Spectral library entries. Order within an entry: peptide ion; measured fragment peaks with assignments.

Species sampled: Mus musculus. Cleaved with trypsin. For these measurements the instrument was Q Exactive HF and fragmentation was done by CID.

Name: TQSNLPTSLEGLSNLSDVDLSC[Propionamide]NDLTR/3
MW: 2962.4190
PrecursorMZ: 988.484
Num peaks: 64
276.166 11 y2
387.226 9
431.189 18 b4
517.225 16
526.266 9 b5-H2O
527.250 19 b5-NH3
536.268 8
544.274 94 b5
617.291 16
618.314 14 y5
624.305 22 b6-NH3
687.331 12
705.329 19
761.363 12 y13++
778.404 9
778.896 12
792.367 56 y6
820.910 29
829.400 14 b8
860.374 11
861.907 12 y15++
862.898 24
879.399 88 y7
881.445 14
901.428 32
911.456 15
919.951 9
924.486 19 b9-H2O
929.459 11
931.096 8
942.487 26 b9
947.461 9
978.459 13
992.454 9
992.487 37 y8
994.938 11
1011.977 15
1014.551 10
1043.524 8
1071.527 28 b10
1107.507 66 y9
1107.531 25
1152.572 11
1202.077 11 y22-NH3++
1205.578 11
1210.590 15 y22++
1211.092 44
1241.627 8 b12
1321.615 11 y11
1368.687 9
1409.665 12
1482.734 24
1635.782 17 y14
1705.808 12
1757.854 15 b17
1970.957 27
2423.126 19
2534.251 15
2927.389 23
2946.406 100
2960.452 96
2960.508 34
2961.652 39
2967.372 54
Reliability: highly likely